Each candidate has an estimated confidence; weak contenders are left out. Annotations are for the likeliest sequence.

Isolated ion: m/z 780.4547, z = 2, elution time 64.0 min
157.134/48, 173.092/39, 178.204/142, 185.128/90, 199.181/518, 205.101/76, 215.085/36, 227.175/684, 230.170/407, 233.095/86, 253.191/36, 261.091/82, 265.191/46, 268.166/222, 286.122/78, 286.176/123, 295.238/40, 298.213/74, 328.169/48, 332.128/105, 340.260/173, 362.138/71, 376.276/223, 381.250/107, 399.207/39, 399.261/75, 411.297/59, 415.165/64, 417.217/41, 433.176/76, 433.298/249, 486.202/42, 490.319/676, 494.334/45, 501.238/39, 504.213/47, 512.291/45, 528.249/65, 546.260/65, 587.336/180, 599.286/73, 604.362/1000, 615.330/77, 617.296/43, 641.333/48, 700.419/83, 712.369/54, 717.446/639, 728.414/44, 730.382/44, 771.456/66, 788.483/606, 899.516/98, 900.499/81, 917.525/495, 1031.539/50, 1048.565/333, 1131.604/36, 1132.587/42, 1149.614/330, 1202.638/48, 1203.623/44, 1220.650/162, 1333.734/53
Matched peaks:
y1 +K(tmt)	376.276
y2 +G	433.298
y3 +G	490.319
y4 +N	604.362
y5 +L	717.446
y6 +A	788.483
y7 +E	917.525
y8 +M	1048.565
y9 +T	1149.614
y10 +A	1220.650
y11 +L	1333.734
b2 +LL	227.175
b3 +L	340.260
b4 +A	411.297
y4-NH3	587.336
y5-NH3	700.419
y7-H2O	899.516
y7-NH3	900.499
y8-NH3	1031.539
y9-H2O	1131.604
y9-NH3	1132.587
y10-H2O	1202.638
y10-NH3	1203.623
b5-H2O	494.334
a2	199.181
precursor-H2O++	771.456
LA-CO internal	157.134
AT internal	173.092
LA internal	185.128
TM-CO internal	205.101
TM-H2O internal	215.085
TM internal	233.095
ME internal	261.091
LAT-H2O internal	268.166
LAT internal	286.176
LLA internal	298.213
MEA internal	332.128
TME internal	362.138
LLAT internal	399.261
LATM internal	417.217
ATME internal	433.176
intact tag	230.170
Best candidate: LLLATMEALNGGK(tmt), 99%
Modified residues: a TMT 6/10/11-plex tag on K13
Elemental formula: C66[13C]4H123N16[15N]O20S
Error: -0.5 ppm
Intensity explained: 87%
Source protein: Aldehyde dehydrogenase 1A1 (Aldh1a1, P24549)
Taxon: Mus musculus
Precursor neutral mass: 1558.895 Da

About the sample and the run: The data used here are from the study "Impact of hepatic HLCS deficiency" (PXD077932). In terms of species, the sample is from Mus musculus. Sample details: run type: fraction series; material: liver; genotype: Hlcs floxed; time: 24 h fasted; tmt mix: eGFP-injected control and iCre-injected Hlcs liver knockout; fraction: 12. The protein sample was treated with trypsin for digestion. Fragmentation: HCD; instrument: Orbitrap Fusion Lumos.